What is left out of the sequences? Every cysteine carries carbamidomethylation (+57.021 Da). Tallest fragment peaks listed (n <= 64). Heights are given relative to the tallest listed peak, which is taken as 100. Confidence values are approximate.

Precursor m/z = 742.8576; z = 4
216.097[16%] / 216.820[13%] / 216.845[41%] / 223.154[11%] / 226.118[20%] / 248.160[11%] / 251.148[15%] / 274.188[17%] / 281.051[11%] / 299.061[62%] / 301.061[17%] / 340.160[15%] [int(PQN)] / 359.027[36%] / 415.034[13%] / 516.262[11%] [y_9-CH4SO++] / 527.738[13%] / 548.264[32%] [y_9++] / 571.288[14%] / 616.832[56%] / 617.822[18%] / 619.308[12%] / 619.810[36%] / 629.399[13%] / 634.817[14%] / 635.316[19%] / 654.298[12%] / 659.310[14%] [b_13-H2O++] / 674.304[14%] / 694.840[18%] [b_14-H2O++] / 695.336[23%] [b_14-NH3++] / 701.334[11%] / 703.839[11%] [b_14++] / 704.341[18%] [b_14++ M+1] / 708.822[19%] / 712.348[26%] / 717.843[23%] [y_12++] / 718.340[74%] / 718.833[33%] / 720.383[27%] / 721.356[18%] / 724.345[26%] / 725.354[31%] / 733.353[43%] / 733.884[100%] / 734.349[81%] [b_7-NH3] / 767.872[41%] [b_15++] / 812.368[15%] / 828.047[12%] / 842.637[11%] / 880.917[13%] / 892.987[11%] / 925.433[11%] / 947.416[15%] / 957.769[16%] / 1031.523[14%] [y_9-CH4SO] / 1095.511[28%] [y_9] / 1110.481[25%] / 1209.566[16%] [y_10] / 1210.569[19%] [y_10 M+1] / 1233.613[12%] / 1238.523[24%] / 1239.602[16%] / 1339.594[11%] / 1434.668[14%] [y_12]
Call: VPGNFHVSTHSATAQPQNPDM[Oxidation]THTIHK - tentative, 60%; or something unlisted - tentative, 40%
Neutral mass: 2967.401 Da
Likely co-fragmented peptide: SRTEAESWYQTK (2+, m/z 743.35): 248.160 = y_2; 674.304 = b_6; 947.416 = b_8; 1110.481 = b_9; 1339.594 = b_11

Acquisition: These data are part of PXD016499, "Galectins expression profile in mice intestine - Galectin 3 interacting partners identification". The sample was sourced from Mus musculus. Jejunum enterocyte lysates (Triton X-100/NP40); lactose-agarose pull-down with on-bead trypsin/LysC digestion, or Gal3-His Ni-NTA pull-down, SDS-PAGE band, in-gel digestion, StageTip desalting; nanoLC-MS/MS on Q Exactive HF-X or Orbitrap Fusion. Sample conditions: strain: C57BL/6; material: jejunum enterocytes. Digestion was done with trypsin. Fragmented using HCD.